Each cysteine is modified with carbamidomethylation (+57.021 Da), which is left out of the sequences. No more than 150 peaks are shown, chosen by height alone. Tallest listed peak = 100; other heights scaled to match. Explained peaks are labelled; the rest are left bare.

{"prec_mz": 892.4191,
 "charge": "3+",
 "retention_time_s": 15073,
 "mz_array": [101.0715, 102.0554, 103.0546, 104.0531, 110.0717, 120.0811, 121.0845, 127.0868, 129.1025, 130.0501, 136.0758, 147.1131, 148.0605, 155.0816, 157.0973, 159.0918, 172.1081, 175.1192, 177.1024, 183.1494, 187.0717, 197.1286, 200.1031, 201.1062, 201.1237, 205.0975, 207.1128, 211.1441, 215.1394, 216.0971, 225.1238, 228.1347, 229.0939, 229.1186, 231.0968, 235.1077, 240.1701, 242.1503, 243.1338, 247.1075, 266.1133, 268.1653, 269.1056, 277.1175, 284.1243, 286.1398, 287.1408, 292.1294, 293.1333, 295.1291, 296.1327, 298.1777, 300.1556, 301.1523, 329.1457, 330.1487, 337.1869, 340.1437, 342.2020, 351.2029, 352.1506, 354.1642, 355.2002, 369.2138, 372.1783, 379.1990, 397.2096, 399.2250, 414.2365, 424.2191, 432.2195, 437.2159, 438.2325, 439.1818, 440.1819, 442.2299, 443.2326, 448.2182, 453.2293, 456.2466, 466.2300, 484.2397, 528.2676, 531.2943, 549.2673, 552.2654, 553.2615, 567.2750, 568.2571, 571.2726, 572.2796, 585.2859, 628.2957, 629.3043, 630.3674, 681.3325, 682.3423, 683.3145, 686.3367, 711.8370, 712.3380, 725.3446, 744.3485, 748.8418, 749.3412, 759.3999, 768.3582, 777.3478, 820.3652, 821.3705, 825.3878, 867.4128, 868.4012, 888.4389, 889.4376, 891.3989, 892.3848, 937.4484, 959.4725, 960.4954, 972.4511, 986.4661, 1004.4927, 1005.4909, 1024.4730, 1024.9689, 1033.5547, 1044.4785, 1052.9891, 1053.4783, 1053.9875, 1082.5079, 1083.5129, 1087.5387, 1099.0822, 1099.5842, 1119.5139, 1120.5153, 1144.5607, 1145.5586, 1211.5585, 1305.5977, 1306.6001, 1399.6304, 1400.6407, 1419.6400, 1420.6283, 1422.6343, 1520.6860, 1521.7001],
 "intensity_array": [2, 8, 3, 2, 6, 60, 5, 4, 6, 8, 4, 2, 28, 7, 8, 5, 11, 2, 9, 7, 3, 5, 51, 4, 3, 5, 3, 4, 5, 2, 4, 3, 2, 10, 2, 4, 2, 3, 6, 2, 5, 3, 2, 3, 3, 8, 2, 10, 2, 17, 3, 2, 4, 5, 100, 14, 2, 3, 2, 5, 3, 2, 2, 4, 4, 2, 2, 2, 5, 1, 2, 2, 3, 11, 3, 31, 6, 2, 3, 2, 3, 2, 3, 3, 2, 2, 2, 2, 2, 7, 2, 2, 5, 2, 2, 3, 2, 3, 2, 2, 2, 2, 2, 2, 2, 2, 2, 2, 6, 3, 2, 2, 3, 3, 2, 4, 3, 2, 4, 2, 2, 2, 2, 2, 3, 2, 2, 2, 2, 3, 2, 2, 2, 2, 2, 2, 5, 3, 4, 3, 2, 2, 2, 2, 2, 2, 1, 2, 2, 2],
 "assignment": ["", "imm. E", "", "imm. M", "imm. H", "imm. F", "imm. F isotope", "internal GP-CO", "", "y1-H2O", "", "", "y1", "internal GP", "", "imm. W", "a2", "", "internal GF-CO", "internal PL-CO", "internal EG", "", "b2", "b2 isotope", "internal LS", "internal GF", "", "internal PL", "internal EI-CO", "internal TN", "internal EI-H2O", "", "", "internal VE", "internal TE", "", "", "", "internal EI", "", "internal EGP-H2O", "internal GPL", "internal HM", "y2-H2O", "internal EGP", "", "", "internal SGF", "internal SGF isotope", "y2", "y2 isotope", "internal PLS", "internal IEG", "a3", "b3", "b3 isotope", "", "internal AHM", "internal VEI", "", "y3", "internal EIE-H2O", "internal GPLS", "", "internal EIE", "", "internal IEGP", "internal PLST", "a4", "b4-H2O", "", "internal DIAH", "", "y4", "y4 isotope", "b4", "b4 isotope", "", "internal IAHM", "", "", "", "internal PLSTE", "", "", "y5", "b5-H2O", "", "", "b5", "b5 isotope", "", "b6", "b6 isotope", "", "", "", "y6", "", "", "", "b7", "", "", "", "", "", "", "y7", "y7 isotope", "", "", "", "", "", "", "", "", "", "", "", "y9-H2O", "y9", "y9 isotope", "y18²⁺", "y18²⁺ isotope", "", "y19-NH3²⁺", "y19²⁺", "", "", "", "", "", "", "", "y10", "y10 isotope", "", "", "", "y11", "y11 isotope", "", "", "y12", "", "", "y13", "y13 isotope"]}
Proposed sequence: (carb)-GVEIEGPLSTETNWDIAHMISGFE (prob. 0.99)
Modified residues: carbamylation on the N-terminus
Theoretical neutral mass: 2674.2221 Da
Explained intensity: 77%
Cleavages seen: 18 of 23
Protein: Proteasome subunit beta type-4 (PSMB4, P28070)
Location: 241-264
Residues the ladder does not order: G1-V2, L8-E11, I16-A17

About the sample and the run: Source organism: Homo sapiens. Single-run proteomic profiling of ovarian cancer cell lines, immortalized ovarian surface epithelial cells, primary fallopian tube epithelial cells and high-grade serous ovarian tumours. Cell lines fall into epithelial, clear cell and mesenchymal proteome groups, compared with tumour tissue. Recorded for this sample: material: cell line; strain: KURAMOCHI. Fragmentation | HCD.